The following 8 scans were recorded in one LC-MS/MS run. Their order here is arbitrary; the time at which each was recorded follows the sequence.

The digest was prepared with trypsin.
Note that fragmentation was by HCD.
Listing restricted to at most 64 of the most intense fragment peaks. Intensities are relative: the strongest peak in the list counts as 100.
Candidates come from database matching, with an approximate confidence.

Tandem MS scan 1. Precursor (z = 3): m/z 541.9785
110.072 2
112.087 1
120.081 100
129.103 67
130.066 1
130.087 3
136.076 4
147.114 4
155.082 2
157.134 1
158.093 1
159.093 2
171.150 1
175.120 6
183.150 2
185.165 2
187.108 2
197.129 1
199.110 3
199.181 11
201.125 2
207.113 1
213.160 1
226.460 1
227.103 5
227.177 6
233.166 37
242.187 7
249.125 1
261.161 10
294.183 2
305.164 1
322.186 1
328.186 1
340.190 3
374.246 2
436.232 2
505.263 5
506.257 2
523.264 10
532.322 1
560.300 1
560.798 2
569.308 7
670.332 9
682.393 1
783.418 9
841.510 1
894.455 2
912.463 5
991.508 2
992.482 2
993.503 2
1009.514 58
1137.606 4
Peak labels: y1 +R at 175.120 | y2 +F at 322.186 | y3 +N at 436.232 | y4 +S at 523.264 | y5 +F at 670.332 | y6 +L at 783.418 | y7 +E at 912.463 | y8 +P at 1009.514 | y8^2 at 505.263 | y9 +K at 1137.606 | y9^2 at 569.308 | y11^2 +LL at 682.393 | b2 +FL at 261.161 | b3 +L at 374.246 | y1-NH3 at 158.093 | y2-NH3 at 305.164 | y7-H2O at 894.455 | y8-H2O at 991.508 | y8-NH3 at 992.482 | y9-H2O^2 at 560.300 | y9-NH3^2 at 560.798 | a2 at 233.166 | internal PE-CO at 199.110 | internal LL-CO at 199.181 | internal PE at 227.103 | internal LL at 227.177 | internal LK at 242.187 | internal PEL at 340.190 | Imm-R-NH3 at 112.087 | Imm-F at 120.081
Call: FLLLKPELFSNFR
Match probability: 0.99
Alternative assignments: none
RT: 64.1 min

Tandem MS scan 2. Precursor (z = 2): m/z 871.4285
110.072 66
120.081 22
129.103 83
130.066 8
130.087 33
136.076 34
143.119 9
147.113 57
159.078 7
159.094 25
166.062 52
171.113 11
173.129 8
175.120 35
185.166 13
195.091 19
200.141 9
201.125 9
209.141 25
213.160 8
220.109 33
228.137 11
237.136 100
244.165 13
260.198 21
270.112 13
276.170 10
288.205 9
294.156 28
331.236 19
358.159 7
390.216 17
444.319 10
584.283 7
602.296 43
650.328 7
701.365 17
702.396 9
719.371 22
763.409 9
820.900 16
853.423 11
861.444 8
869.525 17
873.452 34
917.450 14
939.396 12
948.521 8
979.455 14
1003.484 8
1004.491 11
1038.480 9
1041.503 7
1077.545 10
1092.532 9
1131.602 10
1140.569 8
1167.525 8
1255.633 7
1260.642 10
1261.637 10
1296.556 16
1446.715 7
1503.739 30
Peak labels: y1 +K at 147.113 | y3 +GW at 390.216 | y5 +PD at 602.296 | y6 +V at 701.365 | y8 +YD at 979.455 | y9 +I at 1092.532 | b2 +KA at 200.141 | b7 at 763.409 | b9 +YD at 1041.503 | b10 +V at 1140.569 | y1-H2O at 129.103 | y1-NH3 at 130.087 | y5-H2O at 584.283 | internal PDG at 270.112 | Imm-Y at 136.076 | Imm-W at 159.094
Call: KASAEYIYDVPDGWK
Match probability: 0.99
Alternative assignments: none
RT: 42.0 min

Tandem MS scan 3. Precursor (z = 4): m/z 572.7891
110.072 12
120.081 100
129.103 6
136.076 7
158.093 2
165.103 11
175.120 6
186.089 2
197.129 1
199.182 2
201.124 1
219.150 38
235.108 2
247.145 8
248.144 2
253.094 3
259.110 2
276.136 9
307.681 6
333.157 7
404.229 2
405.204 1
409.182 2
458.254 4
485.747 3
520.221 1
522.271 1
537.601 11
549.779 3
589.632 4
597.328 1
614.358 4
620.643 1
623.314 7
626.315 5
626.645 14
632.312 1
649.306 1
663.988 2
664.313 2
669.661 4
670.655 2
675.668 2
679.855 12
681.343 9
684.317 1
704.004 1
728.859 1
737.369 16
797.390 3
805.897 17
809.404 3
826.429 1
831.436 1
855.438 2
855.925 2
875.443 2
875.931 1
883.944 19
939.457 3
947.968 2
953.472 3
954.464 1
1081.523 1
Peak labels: y1 +R at 175.120 | y3 +PW at 458.254 | y4 +R at 614.358 | y4^2 at 307.681 | y6 +PD at 826.429 | y8^2 +GS at 485.747 | y9^2 +Q at 549.779 | y10^2 +F at 623.314 | y11^2 +I at 679.855 | y12^2 +D at 737.369 | y13^2 +H at 805.897 | y13^3 at 537.601 | y14^2 +V at 855.438 | y15^2 +G at 883.944 | y15^3 at 589.632 | y16^2 +Q at 947.968 | y16^3 at 632.312 | y17^3 +F at 681.343 | b2 +FV at 247.145 | b4 +FQ at 522.271 | y1-NH3 at 158.093 | y4-NH3 at 597.328 | y6-NH3 at 809.404 | y6-NH3^2 at 405.204 | y8-NH3 at 953.472 | y9-NH3 at 1081.523 | y12-NH3^2 at 728.859 | y13-NH3^2 at 797.390 | y16-NH3^2 at 939.457 | a2 at 219.150 | internal QG at 186.089 | internal HD at 253.094 | internal FQ at 276.136 | internal FQG at 333.157 | internal GVHD at 409.182 | Imm-H at 110.072 | Imm-F at 120.081
Call: FVFQGVHDIFQGSPDRPWR
Match probability: 0.99
Alternative assignments: none
RT: 53.7 min

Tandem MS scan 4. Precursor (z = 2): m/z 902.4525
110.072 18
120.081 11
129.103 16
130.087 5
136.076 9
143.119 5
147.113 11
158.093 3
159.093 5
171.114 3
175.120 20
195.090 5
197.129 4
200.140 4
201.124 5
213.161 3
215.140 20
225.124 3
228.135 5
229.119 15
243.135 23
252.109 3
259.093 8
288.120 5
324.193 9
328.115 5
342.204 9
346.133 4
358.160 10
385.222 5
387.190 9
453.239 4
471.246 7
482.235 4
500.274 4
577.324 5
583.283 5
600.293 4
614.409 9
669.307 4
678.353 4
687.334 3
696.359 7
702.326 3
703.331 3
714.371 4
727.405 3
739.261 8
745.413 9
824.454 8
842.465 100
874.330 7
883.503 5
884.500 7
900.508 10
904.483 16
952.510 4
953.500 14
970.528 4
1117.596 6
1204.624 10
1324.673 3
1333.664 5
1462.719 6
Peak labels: y1 +K at 147.113 | y5 at 577.324 | y7 +PA at 745.413 | y8 +P at 842.465 | y9 +Q at 970.528 | y10 +F at 1117.596 | y11 +S at 1204.624 | y12 +E at 1333.664 | y13 +E at 1462.719 | b2 +EI at 243.135 | b3 +V at 342.204 | b4 +E at 471.246 | b5 +E at 600.293 | y1-H2O at 129.103 | y1-NH3 at 130.087 | y7-H2O at 727.405 | y8-H2O at 824.454 | y9-H2O at 952.510 | y9-NH3 at 953.500 | b2-H2O at 225.124 | b3-H2O at 324.193 | b4-H2O at 453.239 | b6-H2O at 669.307 | a2 at 215.140 | internal VE-CO at 201.124 | internal IV at 213.161 | internal VE at 229.119 | internal EE at 259.093 | internal ASE at 288.120 | internal VEE at 358.160 | Imm-F at 120.081
Call: EIVEESFQPPASETIK
Match probability: 0.99
Alternative assignments: none
RT: 46.0 min

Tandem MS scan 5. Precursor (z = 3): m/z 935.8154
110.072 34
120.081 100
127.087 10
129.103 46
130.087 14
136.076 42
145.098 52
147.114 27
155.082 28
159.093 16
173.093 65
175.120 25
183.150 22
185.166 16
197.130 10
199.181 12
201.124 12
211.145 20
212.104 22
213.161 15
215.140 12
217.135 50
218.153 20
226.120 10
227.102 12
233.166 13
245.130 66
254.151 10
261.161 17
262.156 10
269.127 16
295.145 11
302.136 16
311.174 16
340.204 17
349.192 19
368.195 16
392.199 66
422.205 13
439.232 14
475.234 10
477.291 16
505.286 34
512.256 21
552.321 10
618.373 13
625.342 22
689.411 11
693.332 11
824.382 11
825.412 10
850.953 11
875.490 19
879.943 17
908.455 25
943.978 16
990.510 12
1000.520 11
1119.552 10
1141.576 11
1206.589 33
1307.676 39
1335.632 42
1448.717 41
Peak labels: y1 +K at 147.114 | y2 +A at 218.153 | y3 +M at 349.192 | y4 +Y at 512.256 | y5 +L at 625.342 | y7 +HI at 875.490 | y8 +D at 990.510 | y9 +E at 1119.552 | y10 +S at 1206.589 | y11 +E at 1335.632 | y12 +I at 1448.717 | y15^2 +PNV at 879.943 | y16^2 +G at 908.455 | y17^2 +A at 943.978 | y18^2 +L at 1000.520 | b2 +TA at 173.093 | b3 +E at 302.136 | b6 +PFF at 693.332 | y1-H2O at 129.103 | y1-NH3 at 130.087 | y2-NH3 at 201.124 | b2-H2O at 155.082 | a2 at 145.098 | internal VI-CO at 185.166 | internal PN at 212.104 | internal VI at 213.161 | internal PF-CO at 217.135 | internal AGP at 226.120 | internal EP at 227.102 | internal FL-CO at 233.166 | internal PF at 245.130 | internal FL at 261.161 | internal GPN at 269.127 | internal FF at 295.145 | internal PNV at 311.174 | internal GPNV at 368.195 | internal PFF at 392.199 | internal PFFL at 505.286 | internal PFFLL at 618.373 | internal PFFLLA at 689.411 | Imm-H at 110.072 | Imm-F at 120.081 | Imm-Y at 136.076
Call: TAEPFFLLAGPNVIESEDHILYMAK
Match probability: 0.90
Alternative assignments: none
RT: 78.7 min

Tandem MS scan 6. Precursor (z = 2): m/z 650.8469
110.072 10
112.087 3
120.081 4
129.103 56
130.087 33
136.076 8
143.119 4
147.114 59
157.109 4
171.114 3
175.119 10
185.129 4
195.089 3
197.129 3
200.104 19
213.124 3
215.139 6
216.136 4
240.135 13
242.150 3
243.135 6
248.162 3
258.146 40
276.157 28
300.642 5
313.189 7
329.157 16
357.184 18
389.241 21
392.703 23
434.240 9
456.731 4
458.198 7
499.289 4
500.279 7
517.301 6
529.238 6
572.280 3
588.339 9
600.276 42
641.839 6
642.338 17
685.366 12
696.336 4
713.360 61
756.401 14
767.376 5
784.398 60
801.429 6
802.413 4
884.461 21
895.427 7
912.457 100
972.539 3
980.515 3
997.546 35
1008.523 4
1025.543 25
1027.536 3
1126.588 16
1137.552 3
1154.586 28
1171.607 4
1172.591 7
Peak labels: y1 +K at 147.114 | y2 +E at 276.157 | y3 +L at 389.241 | y4 +Q at 517.301 | y5 +A at 588.339 | y9 at 972.539 | b3 +RGD at 329.157 | b4 +E at 458.198 | b5 +A at 529.238 | b6 +A at 600.276 | b6^2 at 300.642 | b7 +L at 713.360 | b7^2 at 357.184 | b8 +A at 784.398 | b8^2 at 392.703 | b9 +Q at 912.457 | b9^2 at 456.731 | b10 +L at 1025.543 | b11 +E at 1154.586 | y1-H2O at 129.103 | y1-NH3 at 130.087 | y2-H2O at 258.146 | y4-H2O at 499.289 | y4-NH3 at 500.279 | y11-H2O at 1126.588 | b7-NH3 at 696.336 | b8-NH3 at 767.376 | b9-NH3 at 895.427 | b10-NH3 at 1008.523 | b11-NH3 at 1137.552 | a6 at 572.280 | a7 at 685.366 | a8 at 756.401 | a9 at 884.461 | a10 at 997.546 | precursor-H2O^2 at 641.839 | precursor-NH3^2 at 642.338 | internal AL at 185.129 | internal AQ at 200.104 | internal LE-CO at 215.139 | internal QL at 242.150 | internal LE at 243.135 | internal LAQ at 313.189 | Imm-R-NH3 at 112.087
Call: RGDEAALAQLEK
Match probability: 0.99
Alternative assignments: none
RT: 22.9 min

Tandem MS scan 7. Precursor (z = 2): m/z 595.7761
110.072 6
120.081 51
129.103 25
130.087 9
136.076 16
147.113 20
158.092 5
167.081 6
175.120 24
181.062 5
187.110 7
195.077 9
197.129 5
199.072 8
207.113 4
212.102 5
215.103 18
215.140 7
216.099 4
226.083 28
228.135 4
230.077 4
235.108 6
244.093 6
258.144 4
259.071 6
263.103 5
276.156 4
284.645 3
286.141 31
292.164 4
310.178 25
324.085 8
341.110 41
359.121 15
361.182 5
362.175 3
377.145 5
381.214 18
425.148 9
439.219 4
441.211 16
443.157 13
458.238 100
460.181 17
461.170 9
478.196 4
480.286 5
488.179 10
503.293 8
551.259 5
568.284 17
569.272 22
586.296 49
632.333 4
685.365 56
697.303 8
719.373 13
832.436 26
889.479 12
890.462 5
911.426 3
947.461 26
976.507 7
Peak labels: y1 +R at 175.120 | y3 +GE at 361.182 | y4 +P at 458.238 | y5 +Q at 586.296 | y6 +V at 685.365 | y7 +F at 832.436 | y8 +D at 947.461 | b2 +EN at 244.093 | b3 +D at 359.121 | y1-NH3 at 158.092 | y4-NH3 at 441.211 | y5-H2O at 568.284 | y5-NH3 at 569.272 | y5-H2O^2 at 284.645 | b2-H2O at 226.083 | b3-H2O at 341.110 | b4-H2O at 488.179 | a2 at 216.099 | internal VQ at 228.135 | internal ND at 230.077 | internal DF-CO at 235.108 | internal DF at 263.103 | internal DFV at 362.175 | internal NDF at 377.145 | Imm-F at 120.081
Call: ENDFVQPGER
Match probability: 0.99
Alternative assignments: none
RT: 22.5 min

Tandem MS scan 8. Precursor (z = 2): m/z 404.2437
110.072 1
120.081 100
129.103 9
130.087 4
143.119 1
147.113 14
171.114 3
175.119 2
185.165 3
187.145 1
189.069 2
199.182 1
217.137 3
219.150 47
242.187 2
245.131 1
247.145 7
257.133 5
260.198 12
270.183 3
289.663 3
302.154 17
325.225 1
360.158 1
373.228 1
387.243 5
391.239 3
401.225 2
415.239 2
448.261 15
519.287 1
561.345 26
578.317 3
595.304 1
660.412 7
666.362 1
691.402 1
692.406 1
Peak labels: y1 +K at 147.113 | y2 +I at 260.198 | y3 +M at 391.239 | y4 +G at 448.261 | y5 +I at 561.345 | y6 +V at 660.412 | b2 +FV at 247.145 | y1-H2O at 129.103 | y1-NH3 at 130.087 | y2-H2O at 242.187 | y3-H2O at 373.228 | a2 at 219.150 | internal IG-CO at 143.119 | internal IG at 171.114 | internal GM at 189.069 | internal MI-CO at 217.137 | internal MI at 245.131 | internal VIG at 270.183 | internal IGM at 302.154 | internal VIGM at 401.225 | internal IGMI at 415.239 | Imm-F at 120.081
Call: FVIGMIK
Match probability: 0.99
Alternative assignments: none
RT: 43.1 min